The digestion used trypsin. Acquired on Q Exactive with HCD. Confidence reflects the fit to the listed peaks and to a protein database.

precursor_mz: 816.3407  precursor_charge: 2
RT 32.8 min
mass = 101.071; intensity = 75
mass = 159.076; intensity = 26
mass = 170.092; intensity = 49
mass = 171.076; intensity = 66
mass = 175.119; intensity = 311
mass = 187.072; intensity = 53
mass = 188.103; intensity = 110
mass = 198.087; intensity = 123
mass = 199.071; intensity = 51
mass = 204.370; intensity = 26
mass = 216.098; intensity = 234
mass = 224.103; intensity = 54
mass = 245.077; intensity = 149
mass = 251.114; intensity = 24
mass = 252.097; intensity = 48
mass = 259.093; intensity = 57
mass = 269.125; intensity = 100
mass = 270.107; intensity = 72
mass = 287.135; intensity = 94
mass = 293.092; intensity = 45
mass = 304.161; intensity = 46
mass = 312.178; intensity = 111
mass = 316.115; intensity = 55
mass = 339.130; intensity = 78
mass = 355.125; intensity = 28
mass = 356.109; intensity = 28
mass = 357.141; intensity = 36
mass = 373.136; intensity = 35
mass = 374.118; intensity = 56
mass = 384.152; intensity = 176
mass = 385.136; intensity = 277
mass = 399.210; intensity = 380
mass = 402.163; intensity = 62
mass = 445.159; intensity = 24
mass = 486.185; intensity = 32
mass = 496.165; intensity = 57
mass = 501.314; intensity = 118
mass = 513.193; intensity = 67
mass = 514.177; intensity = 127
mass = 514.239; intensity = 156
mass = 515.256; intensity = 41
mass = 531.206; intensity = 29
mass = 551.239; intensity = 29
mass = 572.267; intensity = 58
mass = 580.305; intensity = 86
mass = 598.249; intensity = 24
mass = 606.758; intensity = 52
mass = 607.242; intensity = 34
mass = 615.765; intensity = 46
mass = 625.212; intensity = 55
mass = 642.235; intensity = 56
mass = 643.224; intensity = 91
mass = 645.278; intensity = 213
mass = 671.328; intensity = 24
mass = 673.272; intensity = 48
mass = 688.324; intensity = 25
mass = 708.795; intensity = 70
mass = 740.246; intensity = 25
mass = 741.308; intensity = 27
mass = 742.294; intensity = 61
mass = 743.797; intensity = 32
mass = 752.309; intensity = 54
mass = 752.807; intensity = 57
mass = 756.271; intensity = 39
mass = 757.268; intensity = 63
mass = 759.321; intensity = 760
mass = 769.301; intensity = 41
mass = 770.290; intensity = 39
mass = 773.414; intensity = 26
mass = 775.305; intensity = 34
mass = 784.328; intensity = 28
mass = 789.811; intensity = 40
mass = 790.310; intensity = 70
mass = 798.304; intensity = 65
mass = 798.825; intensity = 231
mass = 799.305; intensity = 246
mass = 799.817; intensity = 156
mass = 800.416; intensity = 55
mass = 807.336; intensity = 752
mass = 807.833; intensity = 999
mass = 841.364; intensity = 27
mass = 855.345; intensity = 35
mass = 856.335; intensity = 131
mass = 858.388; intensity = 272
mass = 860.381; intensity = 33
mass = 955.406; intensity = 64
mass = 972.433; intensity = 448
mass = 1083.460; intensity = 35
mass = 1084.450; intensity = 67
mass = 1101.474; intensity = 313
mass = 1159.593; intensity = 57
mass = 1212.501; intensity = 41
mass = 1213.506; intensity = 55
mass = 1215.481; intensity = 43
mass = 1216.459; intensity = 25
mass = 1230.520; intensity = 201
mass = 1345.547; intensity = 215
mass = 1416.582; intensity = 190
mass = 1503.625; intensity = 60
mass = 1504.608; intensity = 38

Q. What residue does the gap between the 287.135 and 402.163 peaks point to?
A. The peaks are 115.028 apart, matching aspartate (D) with residue mass 115.027.

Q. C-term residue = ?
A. That is arginine (R).

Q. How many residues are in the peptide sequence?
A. A total of 14 residues.

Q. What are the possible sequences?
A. QSADEENVNMDSHR
Certainty: 0.99

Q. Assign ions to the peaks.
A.
175.12 y1
312.18 y2
399.21 y3
514.24 y4
645.28 y5
759.32 y6
858.39 y7
972.43 y8
1101.47 y9
551.24 y9^2
1230.52 y10
615.77 y10^2
1345.55 y11
673.27 y11^2
1416.58 y12
708.80 y12^2
1503.63 y13
752.31 y13^2
216.10 b2
287.14 b3
402.16 b4
531.21 b5
741.31 y6-H2O
742.29 y6-NH3
841.36 y7-NH3
955.41 y8-NH3
1083.46 y9-H2O
1084.45 y9-NH3
1212.50 y10-H2O
606.76 y10-H2O^2
743.80 y13-NH3^2
198.09 b2-H2O
199.07 b2-NH3
269.13 b3-H2O
270.11 b3-NH3
384.15 b4-H2O
385.14 b4-NH3
513.19 b5-H2O
514.18 b5-NH3
642.24 b6-H2O
643.22 b6-NH3
757.27 b7-NH3
855.35 b8-H2O
856.34 b8-NH3
101.07 a1
188.10 a2
807.34 p-H2O^2
807.83 p-NH3^2
159.08 int. SA
187.07 int. AD
245.08 int. DE
259.09 int. EE
316.12 int. ADE
355.13 int. EEN-H2O
356.11 int. DEE-H2O
373.14 int. EEN
374.12 int. DEE
445.16 int. ADEE
752.81 y13^2 13C
1213.51 y10-H2O 13C

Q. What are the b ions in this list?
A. b2, b3, b4 and b5.

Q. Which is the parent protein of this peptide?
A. CD99 molecule (chicken D blood group) (CD99, A0A3Q3A7M3, Gallus gallus), residues 149 to 162.